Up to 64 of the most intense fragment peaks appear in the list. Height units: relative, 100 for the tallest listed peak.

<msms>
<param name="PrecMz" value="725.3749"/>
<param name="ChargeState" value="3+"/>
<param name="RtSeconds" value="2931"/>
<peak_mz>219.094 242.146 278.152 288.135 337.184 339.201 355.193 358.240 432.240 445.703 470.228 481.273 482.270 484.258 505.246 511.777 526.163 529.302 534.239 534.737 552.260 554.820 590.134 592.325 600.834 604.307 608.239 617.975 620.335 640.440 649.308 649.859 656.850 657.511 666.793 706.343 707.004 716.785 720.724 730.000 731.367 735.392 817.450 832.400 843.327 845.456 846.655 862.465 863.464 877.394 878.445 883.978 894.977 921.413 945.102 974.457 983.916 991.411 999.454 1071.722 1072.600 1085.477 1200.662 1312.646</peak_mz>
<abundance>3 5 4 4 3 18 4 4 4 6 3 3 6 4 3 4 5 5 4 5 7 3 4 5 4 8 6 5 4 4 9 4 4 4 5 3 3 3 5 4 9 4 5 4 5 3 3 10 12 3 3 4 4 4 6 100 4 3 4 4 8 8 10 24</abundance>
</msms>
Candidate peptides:
- QGTVLSYLPIQPGDTVDSQR | 0.90
PTMs: none; Molecular formula: C94H152N26O33; Calculated mass: 2173.1015 Da; Bonds covered: 7 of 19; From protein: Outer membrane protein assembly factor BamA (bamA, A0A0H3C9L0); Location: 57-76; Observed mass: 2173.103 Da; Peptide ends: one end was not made by the enzyme
Peak annotations: 339.201 = internal-PIQ, 470.228 = internal-PGDTV, 481.273 = b5-H2O, 482.270 = b5-NH3, 505.246 = y4, 604.307 = y5, 731.367 = b7-H2O, 845.456 = b8-NH3, 862.465 = b8, 877.394 = y8, 894.977 = y16 2+, 974.457 = y9, 1072.600 = b10, 1085.477 = y10-NH3, 1200.662 = b11, 1312.646 = y12

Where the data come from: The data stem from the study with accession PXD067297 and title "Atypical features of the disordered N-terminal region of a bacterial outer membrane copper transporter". Derived from Caulobacter vibrioides NA1000. The sample: strain: NA1000; medium: PYE. Protease: trypsin. Recorded on timsTOF Pro.